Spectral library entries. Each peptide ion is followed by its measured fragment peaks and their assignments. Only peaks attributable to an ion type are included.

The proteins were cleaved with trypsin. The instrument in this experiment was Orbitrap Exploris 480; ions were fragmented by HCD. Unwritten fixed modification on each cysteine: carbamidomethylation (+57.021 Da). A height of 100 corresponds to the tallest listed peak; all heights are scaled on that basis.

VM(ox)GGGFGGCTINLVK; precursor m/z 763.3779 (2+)
104.053 16 immonium M
120.081 70 immonium F
129.102 67 y1-H2O
130.086 30 y1-NH3
147.113 82 y1
183.113 20 b2-CH4SO
219.116 33 a2
247.111 44 b2
359.265 35 y3
473.310 16 y4
731.379 23 parent-CH4SO^2
904.492 16 y8
961.514 56 y9
1108.586 17 y10
1279.648 100 y13
ID confidence: 99%

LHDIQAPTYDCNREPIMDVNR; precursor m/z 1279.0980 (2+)
175.119 33 y1
251.150 13 b2
289.161 5 y2
366.177 16 b3
388.230 100 y3
479.259 7 b4
503.262 6 y4
607.317 13 b5
678.355 25 b6
702.333 5 y11^2
702.829 9 y11^2 13C
844.434 27 y7
973.484 7 y8
1154.541 47 b10
1270.606 41 parent-NH3^2
1386.626 8 y11-NH3
1403.651 21 y11
1404.649 32 y11 13C
1713.781 7 b14
ID confidence: 99%

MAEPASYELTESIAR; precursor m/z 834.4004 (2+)
102.055 10 immonium E
104.053 10 immonium M
136.076 5 immonium Y
141.102 16 PA-CO internal
169.097 28 PA internal
175.090 30 a2
175.119 11 y1
201.087 8 AE internal
203.085 48 b2
227.103 4 EP internal
246.155 7 y2
256.129 14 PAS internal
298.140 19 AEP internal
304.131 3 a3
332.127 26 b3
446.273 11 y4
500.215 6 b5
548.234 8 PASYE internal
575.316 13 y5
659.835 15 y12-H2O^2
661.318 5 PASYEL internal
668.841 100 y12^2
676.363 32 y6
733.362 5 y13^2
789.446 32 y7
918.489 44 y8
1081.551 38 y9
1150.575 4 y10-H2O
1168.584 53 y10
1239.620 24 y11
1336.675 86 y12
1465.721 5 y13
ID confidence: 99%

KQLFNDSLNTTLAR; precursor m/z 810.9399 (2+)
101.071 17 immonium Q
101.107 13 a1
120.080 13 immonium F
175.119 20 y1
239.150 26 b2-H2O
240.133 30 b2-NH3
257.160 17 b2
370.245 41 b3
675.377 23 y6
737.885 16 y13-H2O^2
746.386 17 b6
801.931 21 parent-H2O^2
875.496 46 y8
990.520 28 y9
1104.565 63 y10
1251.632 79 y11
1364.718 100 y12
1492.777 22 y13
ID confidence: 99%

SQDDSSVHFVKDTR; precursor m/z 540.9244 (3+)
110.071 19 immonium H
120.081 3 immonium F
175.119 6 y1
188.103 4 a2
198.087 3 b2-H2O
199.071 9 b2-NH3
216.098 41 b2
276.167 88 y2
314.098 3 b3-NH3
331.125 5 b3
391.193 4 y3
451.746 17 y7^2
501.281 5 y8^2
519.293 7 y4
535.250 4 parent-NH3^3
544.797 7 y9^2
588.312 21 y10^2
618.357 12 y5
645.825 20 y11^2
694.333 6 y12-H2O^2
694.831 7 y12-NH3^2
703.339 100 y12^2
758.855 31 y13-NH3^2
765.425 21 y6
902.484 17 y7
ID confidence: 99%